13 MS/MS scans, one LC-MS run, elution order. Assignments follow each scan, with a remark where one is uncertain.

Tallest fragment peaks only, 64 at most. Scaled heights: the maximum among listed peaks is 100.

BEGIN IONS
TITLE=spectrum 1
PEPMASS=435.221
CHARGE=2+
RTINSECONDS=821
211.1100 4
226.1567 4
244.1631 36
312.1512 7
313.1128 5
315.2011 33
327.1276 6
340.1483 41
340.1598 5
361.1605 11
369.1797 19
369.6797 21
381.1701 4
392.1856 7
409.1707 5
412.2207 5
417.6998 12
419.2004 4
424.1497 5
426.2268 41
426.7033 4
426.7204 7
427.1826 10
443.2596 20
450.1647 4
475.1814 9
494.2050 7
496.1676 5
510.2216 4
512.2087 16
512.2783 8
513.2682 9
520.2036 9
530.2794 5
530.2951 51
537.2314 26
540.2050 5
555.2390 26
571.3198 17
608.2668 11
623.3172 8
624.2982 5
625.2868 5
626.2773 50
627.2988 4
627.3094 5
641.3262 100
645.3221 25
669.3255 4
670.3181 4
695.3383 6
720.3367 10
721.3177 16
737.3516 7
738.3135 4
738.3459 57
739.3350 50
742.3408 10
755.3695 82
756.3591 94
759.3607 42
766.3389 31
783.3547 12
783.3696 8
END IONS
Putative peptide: LN(-17.03)ESQAPK
Posterior probability: 0.70
Observed mass: 868.427 Da
Ion assignments: 244.16 (y2 +PK), 315.20 (y3 +A), 443.26 (y4 +Q), 530.30 (y5 +S), 756.36 (y7 +N(-17.03)E), 211.11 (b2 +LN(-17.03)), 340.15 (b3 +E), 427.18 (b4 +S), 555.24 (b5 +Q), 626.28 (b6 +A), 226.16 (y2-H2O), 426.23 (y4-NH3), 512.28 (y5-H2O), 513.27 (y5-NH3), 641.33 (y6-H2O), 738.35 (y7-H2O), 739.34 (y7-NH3), 369.68 (y7-H2O(2+)), 409.17 (b4-H2O), 537.23 (b5-H2O), 608.27 (b6-H2O), 312.15 (a3), 426.70 (precursor-NH3(2+))

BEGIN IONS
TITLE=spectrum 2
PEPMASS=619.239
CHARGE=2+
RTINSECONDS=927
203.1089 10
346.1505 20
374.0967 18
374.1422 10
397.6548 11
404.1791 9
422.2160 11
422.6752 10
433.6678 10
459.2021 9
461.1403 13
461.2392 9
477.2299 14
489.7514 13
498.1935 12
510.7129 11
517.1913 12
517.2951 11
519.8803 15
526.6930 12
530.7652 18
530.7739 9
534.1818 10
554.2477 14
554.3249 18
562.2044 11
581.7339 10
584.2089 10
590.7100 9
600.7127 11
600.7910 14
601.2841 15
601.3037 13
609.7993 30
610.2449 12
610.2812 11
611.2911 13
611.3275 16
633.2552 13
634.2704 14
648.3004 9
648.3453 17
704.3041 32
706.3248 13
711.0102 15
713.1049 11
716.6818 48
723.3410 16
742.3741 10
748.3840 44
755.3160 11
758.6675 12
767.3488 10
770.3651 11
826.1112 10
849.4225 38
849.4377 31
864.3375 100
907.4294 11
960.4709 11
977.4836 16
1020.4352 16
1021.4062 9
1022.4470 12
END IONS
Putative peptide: GC(+57.02)GVC(+57.02)AN(+0.98)NC(+57.02)PK
Posterior probability: 0.20
Runners-up: GC(+57.02)GVC(+57.02)ANN(+0.98)C(+57.02)PK 0.20
Observed mass: 1236.463 Da
Ion assignments (first sequence): 633.26 (y5), 704.30 (y6 +A), 864.34 (y7 +C(+57.02)), 1020.44 (y9 +GV), 510.71 (y9(2+)), 374.14 (b4), 534.18 (b5 +C(+57.02)), 610.24 (precursor-H2O(2+))

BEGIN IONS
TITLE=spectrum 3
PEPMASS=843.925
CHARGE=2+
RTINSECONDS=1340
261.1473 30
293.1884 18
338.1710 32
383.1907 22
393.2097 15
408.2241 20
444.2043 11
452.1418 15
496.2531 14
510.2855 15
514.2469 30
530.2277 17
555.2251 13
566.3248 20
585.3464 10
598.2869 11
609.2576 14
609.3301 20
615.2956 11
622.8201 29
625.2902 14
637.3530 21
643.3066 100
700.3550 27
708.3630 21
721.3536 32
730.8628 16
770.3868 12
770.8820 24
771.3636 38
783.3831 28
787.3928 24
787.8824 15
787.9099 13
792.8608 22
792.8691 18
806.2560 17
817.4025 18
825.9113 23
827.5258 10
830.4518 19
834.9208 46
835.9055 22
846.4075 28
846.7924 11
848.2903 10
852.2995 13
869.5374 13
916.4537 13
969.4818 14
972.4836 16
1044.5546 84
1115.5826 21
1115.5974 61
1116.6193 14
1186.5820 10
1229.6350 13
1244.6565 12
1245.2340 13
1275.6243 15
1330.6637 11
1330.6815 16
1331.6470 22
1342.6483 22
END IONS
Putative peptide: LNESQAPKADN(-17.03)KFNK
Posterior probability: 0.55
Runners-up: LNESQAPKADNKFN(-17.03)K 0.10
Observed mass: 1685.835 Da
Ion assignments (first sequence): 408.22 (y3 +FNK), 1044.55 (y9), 1115.58 (y10 +A), 1330.68 (y12 +SQ), 787.39 (y14(2+) +NE), 444.20 (b4), 643.31 (b6 +QA), 770.88 (b14(2+)), 721.35 (y13-H2O(2+)), 625.29 (b6-H2O), 834.92 (precursor-H2O(2+))

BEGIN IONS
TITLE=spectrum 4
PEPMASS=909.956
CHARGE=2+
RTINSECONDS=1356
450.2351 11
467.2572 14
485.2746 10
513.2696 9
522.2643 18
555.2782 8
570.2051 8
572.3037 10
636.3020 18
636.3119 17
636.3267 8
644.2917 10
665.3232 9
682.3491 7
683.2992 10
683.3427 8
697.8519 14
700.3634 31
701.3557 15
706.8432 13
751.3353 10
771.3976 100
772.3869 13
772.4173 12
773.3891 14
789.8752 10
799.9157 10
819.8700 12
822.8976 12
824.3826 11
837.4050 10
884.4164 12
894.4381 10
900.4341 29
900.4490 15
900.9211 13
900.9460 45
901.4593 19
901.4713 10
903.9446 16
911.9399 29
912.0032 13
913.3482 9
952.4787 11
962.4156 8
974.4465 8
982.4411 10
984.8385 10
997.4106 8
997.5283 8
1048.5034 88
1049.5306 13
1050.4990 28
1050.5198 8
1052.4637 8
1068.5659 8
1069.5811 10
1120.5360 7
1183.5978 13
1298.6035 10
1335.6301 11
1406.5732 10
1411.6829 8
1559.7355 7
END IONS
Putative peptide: no reliable match
Observed mass: 1817.897 Da

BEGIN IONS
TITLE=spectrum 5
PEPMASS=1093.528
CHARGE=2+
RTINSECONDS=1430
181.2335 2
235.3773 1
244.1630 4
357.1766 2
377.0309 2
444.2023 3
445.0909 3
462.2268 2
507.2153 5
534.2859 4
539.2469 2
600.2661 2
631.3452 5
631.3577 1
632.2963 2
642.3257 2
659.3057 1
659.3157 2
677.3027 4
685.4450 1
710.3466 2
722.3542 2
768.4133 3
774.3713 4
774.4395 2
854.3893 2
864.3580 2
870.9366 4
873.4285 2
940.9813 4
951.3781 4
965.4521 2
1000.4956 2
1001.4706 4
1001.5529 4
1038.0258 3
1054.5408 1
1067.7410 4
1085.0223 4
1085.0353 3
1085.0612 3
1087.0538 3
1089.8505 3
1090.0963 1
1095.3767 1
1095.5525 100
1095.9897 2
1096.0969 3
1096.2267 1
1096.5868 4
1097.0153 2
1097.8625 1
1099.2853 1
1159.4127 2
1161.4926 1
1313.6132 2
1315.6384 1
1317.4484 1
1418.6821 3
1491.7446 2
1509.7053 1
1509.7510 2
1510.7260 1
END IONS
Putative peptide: SVTSSSQPVTC(+57.02)NVAHPATNTK
Posterior probability: 0.90
Chemical formula: C89H148N28O34S; Bonds covered: 8 of 20; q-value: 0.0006; Observed mass: 2185.041 Da; Specificity: one end was not made by the enzyme; Residues whose order the peaks leave open: S1-V2, T3-S5, S6-Q7, T10-A14, A17-K21
Ion assignments: 534.29 (y5), 631.35 (y6 +P), 768.41 (y7 +H), 1313.61 (y12), 1509.75 (y14 +PV), 1000.50 (y19(2+)), 462.23 (b5), 677.30 (b7 +SQ), 774.37 (b8 +P), 873.43 (b9 +V), 1418.68 (b14), 1491.74 (y14-H2O), 357.18 (b4-H2O), 444.20 (b5-H2O), 659.31 (b7-H2O), 1085.02 (precursor-NH3(2+))

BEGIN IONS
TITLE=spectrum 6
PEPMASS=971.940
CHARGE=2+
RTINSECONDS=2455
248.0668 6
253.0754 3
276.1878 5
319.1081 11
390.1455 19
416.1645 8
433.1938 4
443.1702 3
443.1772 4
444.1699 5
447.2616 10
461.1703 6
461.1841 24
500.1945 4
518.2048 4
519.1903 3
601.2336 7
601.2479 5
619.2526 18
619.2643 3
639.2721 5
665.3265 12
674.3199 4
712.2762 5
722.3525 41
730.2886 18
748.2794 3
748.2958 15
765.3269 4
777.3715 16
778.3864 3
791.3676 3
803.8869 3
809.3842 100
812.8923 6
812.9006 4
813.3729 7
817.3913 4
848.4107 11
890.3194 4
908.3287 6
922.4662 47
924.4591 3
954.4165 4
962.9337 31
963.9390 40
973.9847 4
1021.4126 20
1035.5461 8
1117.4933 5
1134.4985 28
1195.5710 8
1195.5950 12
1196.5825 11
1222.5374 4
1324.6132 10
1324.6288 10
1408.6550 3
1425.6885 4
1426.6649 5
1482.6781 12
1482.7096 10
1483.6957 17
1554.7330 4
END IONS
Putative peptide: SC(+57.02)AAAGTEC(+57.02)LIFGWGNTK
Posterior probability: 0.75
Observed mass: 1941.865 Da
Ion assignments: 809.38 (y7), 1195.60 (y10 +C(+57.02)LI), 1324.63 (y11 +E), 1425.69 (y12 +T), 1482.71 (y13 +G), 777.37 (y14(2+) +A), 812.89 (y15(2+) +A), 848.41 (y16(2+) +A), 248.07 (b2 +SC(+57.02)), 319.11 (b3 +A), 390.15 (b4 +A), 461.18 (b5 +A), 518.20 (b6 +G), 619.25 (b7 +T), 748.30 (b8 +E), 908.33 (b9 +C(+57.02)), 1021.41 (b10 +L), 1134.50 (b11 +I), 1408.66 (y12-NH3), 803.89 (y15-H2O(2+)), 443.17 (b5-H2O), 500.19 (b6-H2O), 601.23 (b7-H2O), 730.29 (b8-H2O), 890.32 (b9-H2O), 962.93 (precursor-H2O(2+))

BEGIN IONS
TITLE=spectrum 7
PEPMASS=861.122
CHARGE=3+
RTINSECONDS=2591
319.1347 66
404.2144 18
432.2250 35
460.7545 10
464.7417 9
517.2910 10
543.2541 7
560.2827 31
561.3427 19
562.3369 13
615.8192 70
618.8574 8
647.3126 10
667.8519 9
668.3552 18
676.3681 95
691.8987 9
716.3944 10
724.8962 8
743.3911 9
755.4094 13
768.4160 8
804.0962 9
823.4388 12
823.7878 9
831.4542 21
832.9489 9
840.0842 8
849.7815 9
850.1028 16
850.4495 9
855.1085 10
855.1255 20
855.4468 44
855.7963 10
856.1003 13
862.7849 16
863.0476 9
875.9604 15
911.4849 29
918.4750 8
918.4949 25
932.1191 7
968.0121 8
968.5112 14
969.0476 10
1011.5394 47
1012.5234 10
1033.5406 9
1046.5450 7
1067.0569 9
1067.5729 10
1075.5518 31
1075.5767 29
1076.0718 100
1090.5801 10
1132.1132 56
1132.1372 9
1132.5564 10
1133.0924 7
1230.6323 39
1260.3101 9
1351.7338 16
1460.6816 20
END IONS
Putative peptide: N(+0.98)LSTFRQSNKIQELAIESVVM(+15.99)R selected as M+1
Posterior probability: 0.20
Runners-up: SPNLYIIAFKAESNLSDSEIIEK 0.10; NLSTFRQSNKIQELAIESVVM(+15.99)R selected as M+2 0.05
Observed mass: 2580.344 Da (M+1 peak)
Ion assignments (first sequence): 460.75 (y8(2+)), 517.29 (y9(2+) +L), 823.44 (y14(2+)), 1133.09 (y19(2+)), 831.45 (y7-H2O), 855.11 (precursor-NH3(3+)), 855.45 (precursor-NH3(3+) iso1)

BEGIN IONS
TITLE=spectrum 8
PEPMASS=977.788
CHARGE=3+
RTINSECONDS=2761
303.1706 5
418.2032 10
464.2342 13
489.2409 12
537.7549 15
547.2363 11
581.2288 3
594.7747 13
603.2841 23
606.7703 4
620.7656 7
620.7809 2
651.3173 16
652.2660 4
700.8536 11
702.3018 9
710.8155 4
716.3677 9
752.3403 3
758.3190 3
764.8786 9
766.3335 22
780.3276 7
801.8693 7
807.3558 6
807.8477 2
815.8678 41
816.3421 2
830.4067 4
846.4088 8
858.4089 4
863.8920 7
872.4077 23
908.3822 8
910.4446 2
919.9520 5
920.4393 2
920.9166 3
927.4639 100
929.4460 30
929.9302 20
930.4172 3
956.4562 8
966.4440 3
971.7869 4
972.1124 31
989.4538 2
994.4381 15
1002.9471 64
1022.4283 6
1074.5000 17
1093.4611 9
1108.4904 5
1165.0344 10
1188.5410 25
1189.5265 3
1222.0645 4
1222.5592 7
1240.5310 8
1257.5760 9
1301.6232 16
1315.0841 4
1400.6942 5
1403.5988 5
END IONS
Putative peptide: TGM(+31.99)DDGARISGFLVWDSSYAEYRFR
Posterior probability: 0.35
Observed mass: 2930.342 Da
Ion assignments: 846.41 (y13(2+)), 919.95 (y14(2+) +F), 1093.46 (b11), 547.24 (b11(2+)), 1240.53 (b12 +F), 620.77 (b12(2+)), 920.92 (b17(2+)), 1074.50 (y8-NH3), 537.75 (y8-NH3(2+)), 971.79 (precursor-H2O(3+)), 972.11 (precursor-NH3(3+))

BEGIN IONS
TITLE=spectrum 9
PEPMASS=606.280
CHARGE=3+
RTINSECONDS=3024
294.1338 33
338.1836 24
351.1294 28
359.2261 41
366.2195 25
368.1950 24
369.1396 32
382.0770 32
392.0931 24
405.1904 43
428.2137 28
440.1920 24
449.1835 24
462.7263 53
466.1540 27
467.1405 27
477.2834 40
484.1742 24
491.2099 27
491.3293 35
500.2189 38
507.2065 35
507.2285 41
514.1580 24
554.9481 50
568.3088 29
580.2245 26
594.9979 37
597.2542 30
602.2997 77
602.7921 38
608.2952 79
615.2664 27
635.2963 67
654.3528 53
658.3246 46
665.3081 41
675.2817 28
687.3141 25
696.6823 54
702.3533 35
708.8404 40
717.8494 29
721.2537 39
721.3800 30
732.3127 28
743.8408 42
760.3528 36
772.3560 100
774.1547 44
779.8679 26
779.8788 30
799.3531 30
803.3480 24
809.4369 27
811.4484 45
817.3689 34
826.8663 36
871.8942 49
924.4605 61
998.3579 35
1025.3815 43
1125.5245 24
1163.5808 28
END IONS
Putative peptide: EEQDLFMGFQDVCKK
Posterior probability: 0.80
Observed mass: 1815.818 Da
Ion assignments: 477.28 (y4), 924.46 (y8), 462.73 (y8(2+)), 658.32 (y11(2+) +LFM), 779.87 (y13(2+) +QD), 615.27 (b5), 702.35 (y6-H2O), 369.14 (b3-H2O), 484.17 (b4-H2O), 597.25 (b5-H2O), 826.87 (b14-H2O(2+))

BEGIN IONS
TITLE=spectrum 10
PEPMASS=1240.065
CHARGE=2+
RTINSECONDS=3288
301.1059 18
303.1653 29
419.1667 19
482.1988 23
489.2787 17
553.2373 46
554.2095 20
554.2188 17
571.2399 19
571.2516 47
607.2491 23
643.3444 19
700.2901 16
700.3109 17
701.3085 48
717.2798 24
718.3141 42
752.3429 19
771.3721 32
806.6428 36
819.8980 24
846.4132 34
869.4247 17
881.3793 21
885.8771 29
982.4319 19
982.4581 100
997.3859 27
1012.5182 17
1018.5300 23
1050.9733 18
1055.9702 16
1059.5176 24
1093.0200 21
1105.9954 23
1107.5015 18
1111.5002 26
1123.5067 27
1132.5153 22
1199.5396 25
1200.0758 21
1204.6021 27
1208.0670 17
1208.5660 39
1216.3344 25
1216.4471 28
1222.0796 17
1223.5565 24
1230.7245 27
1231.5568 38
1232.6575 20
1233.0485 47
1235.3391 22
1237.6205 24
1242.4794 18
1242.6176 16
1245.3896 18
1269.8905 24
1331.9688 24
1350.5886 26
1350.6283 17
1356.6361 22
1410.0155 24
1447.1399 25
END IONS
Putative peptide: EQQNAFYEILNM(+15.99)PNLN(-17.03)EEQR
Posterior probability: 0.20
Runners-up: EQQNAFYEILNM(+15.99)PNLNEEQ(-17.03)R 0.10; EQQNAFYEILNM(+15.99)PN(-17.03)LNEEQR 0.05
Observed mass: 2478.115 Da
Ion assignments (first sequence): 771.37 (y6), 982.46 (y8 +PN), 1356.64 (y11 +LNM(+15.99)), 1111.50 (y18(2+)), 571.25 (b5), 718.31 (b6 +F), 881.38 (b7 +Y), 1123.51 (b9 +EI), 1350.63 (b11 +LN), 482.20 (b4-H2O), 553.24 (b5-H2O), 554.22 (b5-NH3), 700.31 (b6-H2O), 1208.07 (precursor-CH4SO(2+)), 1231.56 (precursor-NH3(2+)), 1208.57 (precursor-CH4SO(2+) iso1)

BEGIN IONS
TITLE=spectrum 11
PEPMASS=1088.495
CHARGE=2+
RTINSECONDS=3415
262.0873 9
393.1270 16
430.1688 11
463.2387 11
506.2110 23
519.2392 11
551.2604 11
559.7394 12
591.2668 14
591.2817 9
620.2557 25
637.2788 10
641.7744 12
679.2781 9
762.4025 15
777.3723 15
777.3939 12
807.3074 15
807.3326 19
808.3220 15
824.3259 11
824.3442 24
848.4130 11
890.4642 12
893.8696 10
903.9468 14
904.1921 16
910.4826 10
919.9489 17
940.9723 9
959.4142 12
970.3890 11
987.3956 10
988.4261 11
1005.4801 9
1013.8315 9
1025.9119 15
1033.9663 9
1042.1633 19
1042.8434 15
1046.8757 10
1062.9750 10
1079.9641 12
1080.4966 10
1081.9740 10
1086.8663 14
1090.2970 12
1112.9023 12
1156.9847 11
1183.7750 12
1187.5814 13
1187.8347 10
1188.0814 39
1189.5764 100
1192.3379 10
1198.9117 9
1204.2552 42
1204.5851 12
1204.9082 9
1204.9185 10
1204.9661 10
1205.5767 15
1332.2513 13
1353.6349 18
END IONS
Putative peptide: TC(+57.02)MINGFYPSDISVEWEK
Posterior probability: 0.99
Chemical formula: C97H142N22O31S2; Bonds covered: 10 of 17; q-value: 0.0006; Observed mass: 2174.975 Da; Specificity: one end was not made by the enzyme; Residues whose order the peaks leave open: T1-C2, G6-F7, P9-S10, S13-V14, E15-K18
Ion assignments: 591.28 (y4), 777.37 (y6 +SV), 890.46 (y7 +I), 1005.48 (y8 +D), 1189.58 (y10 +PS), 262.09 (b2 +TC(+57.02)), 393.13 (b3 +M), 506.21 (b4 +I), 620.26 (b5 +N), 824.34 (b7 +GF), 970.39 (b8-NH3)

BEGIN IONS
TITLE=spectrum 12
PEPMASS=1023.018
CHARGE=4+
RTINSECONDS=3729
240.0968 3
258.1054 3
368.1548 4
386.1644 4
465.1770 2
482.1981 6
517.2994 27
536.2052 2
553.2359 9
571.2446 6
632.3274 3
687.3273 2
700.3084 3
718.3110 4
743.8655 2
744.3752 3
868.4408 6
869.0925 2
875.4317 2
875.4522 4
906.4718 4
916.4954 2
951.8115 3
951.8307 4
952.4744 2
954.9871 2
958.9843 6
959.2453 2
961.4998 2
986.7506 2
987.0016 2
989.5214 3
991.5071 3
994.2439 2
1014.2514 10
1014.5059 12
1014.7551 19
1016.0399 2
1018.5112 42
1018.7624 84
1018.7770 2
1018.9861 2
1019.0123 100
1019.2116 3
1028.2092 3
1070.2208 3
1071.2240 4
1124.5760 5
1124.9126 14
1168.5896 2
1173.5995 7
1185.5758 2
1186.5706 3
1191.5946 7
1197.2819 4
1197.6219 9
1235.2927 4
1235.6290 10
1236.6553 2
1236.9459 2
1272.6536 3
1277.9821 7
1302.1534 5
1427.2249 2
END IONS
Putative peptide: EQQNAFYEILHLPNLTEEQRN(+0.98)GFIQSLKDDPSVSK
Posterior probability: 0.60
Runners-up: EQQNAFYEILHLPN(+0.98)LTEEQRNGFIQSLKDDPSVSK 0.10; EQQNAFYEILHLPNLTEEQ(+0.98)RNGFIQSLKDDPSVSK 0.05; EQQNAFYEILHLPNLTEEQRNGFIQ(+0.98)SLKDDPSVSK 0.05
Observed mass: 4088.043 Da
Ion assignments (first sequence): 517.30 (y5), 632.33 (y6 +D), 875.45 (y8 +KD), 1302.15 (y23(2+)), 868.44 (y23(3+)), 1427.22 (y25(2+) +HL), 951.81 (y25(3+)), 989.52 (y26(3+) +L), 1070.22 (y28(3+) +EI), 1124.58 (y29(3+) +Y), 1173.60 (y30(3+) +F), 1197.28 (y31(3+) +A), 1235.29 (y32(3+) +N), 1277.98 (y33(3+) +Q), 258.11 (b2 +EQ), 386.16 (b3 +Q), 571.24 (b5 +NA), 718.31 (b6 +F), 687.33 (b11(2+)), 743.87 (b12(2+) +L), 1191.59 (b30(3+)), 240.10 (b2-H2O), 368.15 (b3-H2O), 482.20 (b4-H2O), 553.24 (b5-H2O), 700.31 (b6-H2O), 1018.51 (precursor-H2O(4+)), 1018.76 (precursor-NH3(4+)), 1019.01 (precursor-NH3(4+) iso1), 1124.91 (y29(3+) iso1), 1197.62 (y31(3+) iso1), 1235.63 (y32(3+) iso1)

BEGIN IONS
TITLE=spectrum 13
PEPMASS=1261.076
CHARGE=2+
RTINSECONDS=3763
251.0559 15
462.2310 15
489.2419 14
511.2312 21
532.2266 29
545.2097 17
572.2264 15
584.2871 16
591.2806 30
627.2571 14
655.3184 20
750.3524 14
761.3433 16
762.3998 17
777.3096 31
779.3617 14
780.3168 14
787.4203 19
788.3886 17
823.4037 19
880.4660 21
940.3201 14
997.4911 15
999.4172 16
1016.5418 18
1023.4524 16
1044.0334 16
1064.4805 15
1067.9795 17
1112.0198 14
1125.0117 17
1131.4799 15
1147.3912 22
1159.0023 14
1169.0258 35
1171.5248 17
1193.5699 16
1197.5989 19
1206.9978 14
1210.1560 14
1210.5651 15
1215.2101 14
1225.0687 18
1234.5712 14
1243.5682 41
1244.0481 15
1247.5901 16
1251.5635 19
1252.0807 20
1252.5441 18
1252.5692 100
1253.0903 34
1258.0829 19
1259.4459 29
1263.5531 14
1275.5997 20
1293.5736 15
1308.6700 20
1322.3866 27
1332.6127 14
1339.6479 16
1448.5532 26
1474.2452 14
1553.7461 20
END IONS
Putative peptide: no reliable match
Observed mass: 2520.137 Da

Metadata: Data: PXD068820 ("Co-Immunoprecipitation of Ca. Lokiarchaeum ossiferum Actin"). Sample source (organism): Candidatus Lokiarchaeum ossiferum. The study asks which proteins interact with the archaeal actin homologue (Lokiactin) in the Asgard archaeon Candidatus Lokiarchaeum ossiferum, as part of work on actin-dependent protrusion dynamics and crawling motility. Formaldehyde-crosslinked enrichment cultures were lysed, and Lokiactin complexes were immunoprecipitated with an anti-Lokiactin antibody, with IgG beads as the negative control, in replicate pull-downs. Sample conditions: material: formaldehyde-crosslinked cell lysate; treatment: anti-Lokiactin antibody pull-down; extract: immunoprecipitation, on-bead digest. Cleavage enzyme: trypsin. The data come from timsTOF HT.